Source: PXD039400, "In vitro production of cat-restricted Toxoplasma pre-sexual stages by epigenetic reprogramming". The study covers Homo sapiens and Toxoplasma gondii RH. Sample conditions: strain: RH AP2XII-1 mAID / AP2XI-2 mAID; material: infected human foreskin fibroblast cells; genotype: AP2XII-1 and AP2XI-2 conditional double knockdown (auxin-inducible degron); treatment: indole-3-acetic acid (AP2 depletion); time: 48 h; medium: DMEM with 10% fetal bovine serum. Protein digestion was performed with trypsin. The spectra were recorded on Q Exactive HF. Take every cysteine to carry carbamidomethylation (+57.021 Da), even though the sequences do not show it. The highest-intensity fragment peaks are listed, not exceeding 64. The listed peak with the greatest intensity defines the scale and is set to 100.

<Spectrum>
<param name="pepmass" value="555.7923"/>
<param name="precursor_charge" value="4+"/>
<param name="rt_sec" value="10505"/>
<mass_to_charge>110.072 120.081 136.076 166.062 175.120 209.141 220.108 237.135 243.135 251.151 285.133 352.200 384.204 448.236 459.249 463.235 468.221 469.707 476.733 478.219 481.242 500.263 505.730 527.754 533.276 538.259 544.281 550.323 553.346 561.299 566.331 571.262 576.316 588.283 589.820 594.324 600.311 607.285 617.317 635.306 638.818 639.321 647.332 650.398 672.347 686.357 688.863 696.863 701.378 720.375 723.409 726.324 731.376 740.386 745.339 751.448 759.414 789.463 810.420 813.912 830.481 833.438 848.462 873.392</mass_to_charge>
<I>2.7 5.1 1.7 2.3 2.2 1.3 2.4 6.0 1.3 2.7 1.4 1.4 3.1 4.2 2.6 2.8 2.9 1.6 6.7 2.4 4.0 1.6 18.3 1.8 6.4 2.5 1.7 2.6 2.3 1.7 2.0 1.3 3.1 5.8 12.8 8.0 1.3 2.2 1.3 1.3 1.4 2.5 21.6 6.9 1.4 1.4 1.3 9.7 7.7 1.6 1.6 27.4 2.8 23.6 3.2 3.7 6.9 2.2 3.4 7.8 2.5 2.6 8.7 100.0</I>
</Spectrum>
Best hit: HLETLFSVDLLHEEERPR
ID confidence: secure, 99%
Modifications: none
Error: +3.0 ppm
Explained intensity: 34%
Cleavages seen: 11 of 17
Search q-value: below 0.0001
Species: Toxoplasma gondii
Order not fixed by the main ion series: H1-L2, E3-T4, H12-E13, E14-P17
Annotated peaks:
110.07	imm(H)
120.08	imm(F)
175.12	y_1
251.15	b_2
352.20	a_3
463.24	b_4-H2O
468.22	y_7-NH3²⁺
476.73	y_7²⁺
481.24	b_4
533.28	y_8²⁺
566.33	a_5
576.32	b_5-H2O
589.82	y_9²⁺
594.32	b_5
638.82	y_10-NH3²⁺
647.33	y_10²⁺
686.36	y_5
696.86	y_11²⁺
731.38	y_12-H2O²⁺
740.39	y_12²⁺
810.42	b_7-H2O
813.91	y_13²⁺